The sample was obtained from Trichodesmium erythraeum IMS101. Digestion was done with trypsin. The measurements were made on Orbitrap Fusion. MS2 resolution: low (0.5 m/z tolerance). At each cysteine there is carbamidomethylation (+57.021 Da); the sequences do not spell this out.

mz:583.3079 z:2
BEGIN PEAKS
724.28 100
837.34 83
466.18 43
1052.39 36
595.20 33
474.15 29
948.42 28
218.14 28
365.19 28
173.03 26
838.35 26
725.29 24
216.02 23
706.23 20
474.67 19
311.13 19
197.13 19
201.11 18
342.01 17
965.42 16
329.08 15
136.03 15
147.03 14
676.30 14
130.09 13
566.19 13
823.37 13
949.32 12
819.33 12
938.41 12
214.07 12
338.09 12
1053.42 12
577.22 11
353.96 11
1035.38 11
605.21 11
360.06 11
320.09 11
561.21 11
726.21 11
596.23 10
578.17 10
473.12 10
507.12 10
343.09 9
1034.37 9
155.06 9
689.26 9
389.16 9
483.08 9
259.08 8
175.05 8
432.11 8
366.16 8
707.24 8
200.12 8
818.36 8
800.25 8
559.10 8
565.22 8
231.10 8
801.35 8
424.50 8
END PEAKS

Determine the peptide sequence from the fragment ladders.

The uncharged mass of the precursor at m/z 583.3079 (2+) is 1164.601 Da.

y ladder (C-terminus first), start = water + proton (19.018):
y1 147.03: +128.01 = K/Q
y2 218.14: +71.11 = A
y3 365.19: +147.05 = F
y4 466.18: +100.99 = T
y5 595.20: +129.02 = E
y6 724.28: +129.08 = E
y7 837.34: +113.06 = L/I
y8 965.42: +128.08 = K/Q
y9 1052.39: +86.97 = S
End of the y ladder to MH+: 113.22 = L/I

Here is the b series, read from the N-terminus and starting from a proton (1.007):
b2 201.11: +200.10 = a gap that may be A + E, or L/I + S, or T + V (this step gives no order)
b3 329.08: +127.97 = K/Q
b 801.35: +472.27 = an unread stretch
b 948.42: +147.07 = F
From the final b ion to the full peptide (MH+, water subtracted): 199.18 = a gap that may be A + K/Q (this step gives no order)

LSQIEETFAK, calculated mass 1164.603 Da, is the peptide that was matched. The ladders do not distinguish L from I or K from Q.

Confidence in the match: confident
Identified fragments:
* 147.03 = y(1)
* 173.03 = a(2)
* 200.12 = y(2)-H2O
* 201.11 = b(2)
* 218.14 = y(2)
* 311.13 = b(3)-H2O
* 329.08 = b(3)
* 365.19 = y(3)
* 366.16 = y(3) 13C
* 466.18 = y(4)
* 577.22 = y(5)-H2O
* 595.20 = y(5)
* 596.23 = y(5) 13C
* 706.23 = y(6)-H2O
* 724.28 = y(6)
* 725.29 = y(6) 13C
* 801.35 = b(7)
* 819.33 = y(7)-H2O
* 837.34 = y(7)
* 838.35 = y(7) 13C
* 948.42 = b(8)
* 949.32 = b(8) 13C
* 965.42 = y(8)
* 1035.38 = y(9)-NH3
* 1052.39 = y(9)
* 1053.42 = y(9) 13C